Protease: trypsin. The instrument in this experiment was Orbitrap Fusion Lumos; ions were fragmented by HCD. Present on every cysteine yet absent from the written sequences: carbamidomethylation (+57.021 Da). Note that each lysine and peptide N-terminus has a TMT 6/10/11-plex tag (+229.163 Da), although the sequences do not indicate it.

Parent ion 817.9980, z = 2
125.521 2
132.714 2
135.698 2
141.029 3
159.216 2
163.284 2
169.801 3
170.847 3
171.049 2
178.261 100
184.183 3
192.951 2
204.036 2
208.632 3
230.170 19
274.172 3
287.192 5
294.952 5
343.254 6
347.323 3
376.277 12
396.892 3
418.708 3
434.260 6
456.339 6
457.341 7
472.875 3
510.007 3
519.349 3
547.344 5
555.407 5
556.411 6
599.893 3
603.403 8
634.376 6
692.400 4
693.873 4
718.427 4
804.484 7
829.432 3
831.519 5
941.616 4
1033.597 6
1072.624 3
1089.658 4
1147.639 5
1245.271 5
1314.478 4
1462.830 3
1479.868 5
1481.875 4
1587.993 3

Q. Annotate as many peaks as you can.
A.
ion	m/z
y1 +K	376.28
y3 +NI	603.40
y4 +D	718.43
y5 +L	831.52
b1 +G	287.19
b2 +F	434.26
b3 +L	547.34
b4 +S	634.38
b6 +GL	804.48
a3	519.35
tag ion	230.17

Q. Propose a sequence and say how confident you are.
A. {"GFLSGLLDNIK": "secure"}